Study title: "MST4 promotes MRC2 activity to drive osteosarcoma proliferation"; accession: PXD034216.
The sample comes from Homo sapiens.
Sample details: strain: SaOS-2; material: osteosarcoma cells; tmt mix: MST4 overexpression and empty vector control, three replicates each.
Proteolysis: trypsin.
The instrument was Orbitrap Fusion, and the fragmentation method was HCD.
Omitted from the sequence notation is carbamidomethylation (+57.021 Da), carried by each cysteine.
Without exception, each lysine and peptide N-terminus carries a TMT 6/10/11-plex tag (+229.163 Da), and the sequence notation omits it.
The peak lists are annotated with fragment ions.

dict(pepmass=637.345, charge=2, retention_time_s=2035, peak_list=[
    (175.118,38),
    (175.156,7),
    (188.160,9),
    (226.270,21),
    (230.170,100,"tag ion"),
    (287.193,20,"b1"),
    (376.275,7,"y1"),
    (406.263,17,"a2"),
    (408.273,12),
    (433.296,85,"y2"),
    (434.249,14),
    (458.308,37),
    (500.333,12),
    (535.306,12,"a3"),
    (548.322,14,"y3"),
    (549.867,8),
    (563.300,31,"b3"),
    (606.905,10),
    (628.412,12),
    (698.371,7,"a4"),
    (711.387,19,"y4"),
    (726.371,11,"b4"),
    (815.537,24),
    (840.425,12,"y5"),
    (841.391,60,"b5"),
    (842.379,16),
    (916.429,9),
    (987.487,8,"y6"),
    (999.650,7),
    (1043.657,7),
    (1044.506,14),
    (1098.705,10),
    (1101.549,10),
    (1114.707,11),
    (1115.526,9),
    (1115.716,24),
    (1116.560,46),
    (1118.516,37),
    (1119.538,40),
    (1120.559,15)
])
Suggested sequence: GFEYDGK (firm, 99%)
Molecular formula: C53[13C]8H90N10[15N]2O17 | Theoretical neutral mass: 1272.6756 Da | Explained intensity: 47% | Precursor neutral mass: 1272.675 Da